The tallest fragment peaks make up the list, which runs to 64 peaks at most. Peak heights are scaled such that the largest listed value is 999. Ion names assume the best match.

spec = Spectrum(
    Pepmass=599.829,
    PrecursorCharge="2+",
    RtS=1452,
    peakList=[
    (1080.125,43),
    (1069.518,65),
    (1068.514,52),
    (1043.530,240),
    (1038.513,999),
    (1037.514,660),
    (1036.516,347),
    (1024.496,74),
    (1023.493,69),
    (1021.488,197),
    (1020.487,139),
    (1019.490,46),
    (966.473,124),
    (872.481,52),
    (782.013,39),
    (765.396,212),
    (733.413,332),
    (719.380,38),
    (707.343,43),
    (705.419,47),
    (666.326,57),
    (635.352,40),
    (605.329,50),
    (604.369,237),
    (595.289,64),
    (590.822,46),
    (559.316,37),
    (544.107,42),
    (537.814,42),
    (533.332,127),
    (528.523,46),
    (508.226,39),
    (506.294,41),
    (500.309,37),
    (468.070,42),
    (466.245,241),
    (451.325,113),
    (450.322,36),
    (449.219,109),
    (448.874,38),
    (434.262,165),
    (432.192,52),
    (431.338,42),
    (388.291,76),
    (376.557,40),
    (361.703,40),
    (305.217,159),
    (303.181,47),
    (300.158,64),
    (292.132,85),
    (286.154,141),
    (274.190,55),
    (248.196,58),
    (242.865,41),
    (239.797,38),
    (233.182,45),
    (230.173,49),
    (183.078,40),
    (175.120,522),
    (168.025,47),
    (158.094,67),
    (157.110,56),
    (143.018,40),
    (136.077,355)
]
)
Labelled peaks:
m/z 175.120: y(1) +R
m/z 303.181: y(2) +Q
m/z 466.245: y(3) +Y
m/z 595.289: y(4) +E
m/z 666.326: y(5) +A
m/z 765.396: y(6) +V
m/z 434.262: b(1) +[TMTpro]-E
m/z 533.332: b(2) +V
m/z 604.369: b(3) +A
m/z 733.413: b(4) +E
m/z 157.110: y(1)-H2O
m/z 158.094: y(1)-NH3
m/z 286.154: y(2)-NH3
m/z 449.219: y(3)-NH3
m/z 705.419: a(4)
m/z 590.822: precursor-H2O++
m/z 300.158: internal-VAE
m/z 136.077: immonium Y
m/z 305.217: whole tag
Match: [TMTpro]-EVAEYQR
Match probability: 0.99
Modifications: a TMTpro tag on the N-terminus | Backbone bonds with an ion: 6 of 6 | Observed mass: 1197.643 Da | Residues whose order the peaks leave open: none

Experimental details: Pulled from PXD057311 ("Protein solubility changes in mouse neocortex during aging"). The sample originates from Mus musculus. The study examines how protein solubility changes in mouse neocortex during aging, profiling the insoluble proteome (insolubilome) as a readout of proteostasis. Neocortex tissue fractions from mice of different ages were labelled with 18-plex TMT, pooled and fractionated, so every run contains all conditions. Neocortex tissue fractions run on short gels, in-gel trypsin digestion, TMT 18-plex labelling, pooling, basic pH reverse phase fractionation, nano C18 LC-MS/MS (90 min gradient) in data-dependent HCD mode on an Orbitrap. Conditions of this sample: run type: fraction series; material: neocortex; fraction: basic pH fraction 30. Protease used: trypsin. The fragmentation method was HCD, and the measurements were made on Orbitrap Exploris 480.